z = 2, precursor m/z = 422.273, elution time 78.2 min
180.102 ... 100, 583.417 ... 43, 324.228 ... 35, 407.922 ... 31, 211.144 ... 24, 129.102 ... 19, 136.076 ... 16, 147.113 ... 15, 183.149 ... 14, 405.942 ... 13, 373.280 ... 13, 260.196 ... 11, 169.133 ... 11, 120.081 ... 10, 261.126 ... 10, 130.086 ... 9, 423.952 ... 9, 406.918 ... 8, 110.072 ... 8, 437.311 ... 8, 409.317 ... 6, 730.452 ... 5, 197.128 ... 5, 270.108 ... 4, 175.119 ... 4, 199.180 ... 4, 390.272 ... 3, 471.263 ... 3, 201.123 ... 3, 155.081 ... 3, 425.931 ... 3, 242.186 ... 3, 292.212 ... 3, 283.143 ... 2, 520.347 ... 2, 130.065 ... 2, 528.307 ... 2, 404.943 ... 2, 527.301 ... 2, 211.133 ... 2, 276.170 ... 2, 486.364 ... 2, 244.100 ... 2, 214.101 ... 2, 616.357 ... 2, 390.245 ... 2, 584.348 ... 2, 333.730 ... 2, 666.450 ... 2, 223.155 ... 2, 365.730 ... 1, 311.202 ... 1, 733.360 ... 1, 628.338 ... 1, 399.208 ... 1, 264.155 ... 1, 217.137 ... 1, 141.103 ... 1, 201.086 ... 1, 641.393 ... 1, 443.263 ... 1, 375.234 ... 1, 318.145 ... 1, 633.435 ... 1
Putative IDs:
1) LM(+15.99)PLLLK (99%)
Modified residues: oxidation on M2
Monoisotopic mass: 842.5299 Da
Share of listed intensity explained: 39%
Bond coverage: 6 of 6
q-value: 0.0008
Measured neutral mass: 842.531 Da
Order taken from the database: none
Peaks accounted for:
583.417  y5
324.228  internal PLL
129.102  y1-H2O
147.113  y1
373.280  y3
260.196  y2
261.126  b2
130.086  y1-NH3
437.311  internal PLLL
730.452  y6
197.128  b2-CH4SO
390.272  parent-CH4SO^2
471.263  b4
242.186  y2-H2O
292.212  y5^2
520.347  b5-CH4SO
486.364  y4
584.348  b5
333.730  y6-CH4SO^2
666.450  y6-CH4SO
365.730  y6^2
633.435  b6-CH4SO

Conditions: Experimental condition: organism: Arabidopsis thaliana; strain: Col-0; material: purified chloroplasts from rosette leaves; time: about 9 weeks after sowing; medium: potting mix, short day (10 h light); extract: PreOmics iST lysis, S-trap tryptic digest. Protease for the digest: trypsin. The instrument was Q Exactive HF, and the fragmentation method was HCD.